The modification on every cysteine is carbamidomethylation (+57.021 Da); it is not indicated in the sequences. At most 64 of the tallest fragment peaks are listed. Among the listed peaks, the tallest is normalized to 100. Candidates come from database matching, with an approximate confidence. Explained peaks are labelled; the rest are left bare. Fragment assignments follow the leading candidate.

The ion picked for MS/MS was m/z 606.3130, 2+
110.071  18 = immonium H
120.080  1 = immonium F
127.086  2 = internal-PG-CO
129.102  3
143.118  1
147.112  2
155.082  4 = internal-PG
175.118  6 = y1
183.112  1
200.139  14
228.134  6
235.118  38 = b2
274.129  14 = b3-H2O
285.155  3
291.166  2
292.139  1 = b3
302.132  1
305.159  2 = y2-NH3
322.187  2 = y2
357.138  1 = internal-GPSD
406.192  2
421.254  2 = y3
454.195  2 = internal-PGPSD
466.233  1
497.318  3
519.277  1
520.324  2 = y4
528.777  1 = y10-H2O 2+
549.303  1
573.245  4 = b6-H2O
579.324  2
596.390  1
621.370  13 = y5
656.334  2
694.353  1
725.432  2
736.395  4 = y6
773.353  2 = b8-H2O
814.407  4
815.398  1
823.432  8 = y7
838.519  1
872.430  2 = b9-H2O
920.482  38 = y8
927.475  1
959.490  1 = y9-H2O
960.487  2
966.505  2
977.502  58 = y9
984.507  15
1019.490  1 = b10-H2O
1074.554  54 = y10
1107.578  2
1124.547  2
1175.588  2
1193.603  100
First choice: HPGPSDTVVFR
Confidence in the match: confident, 99%
Mods: none; Precursor mass error: +1.6 ppm; Cleavages seen: 10 of 10; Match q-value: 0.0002

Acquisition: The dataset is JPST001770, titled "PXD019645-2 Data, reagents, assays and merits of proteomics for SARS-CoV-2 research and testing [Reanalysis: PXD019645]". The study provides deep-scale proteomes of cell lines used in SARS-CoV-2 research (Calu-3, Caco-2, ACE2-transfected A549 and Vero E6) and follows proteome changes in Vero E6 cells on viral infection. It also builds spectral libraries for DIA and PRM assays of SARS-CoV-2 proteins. The protease here was trypsin. Spectra from Orbitrap Fusion Lumos.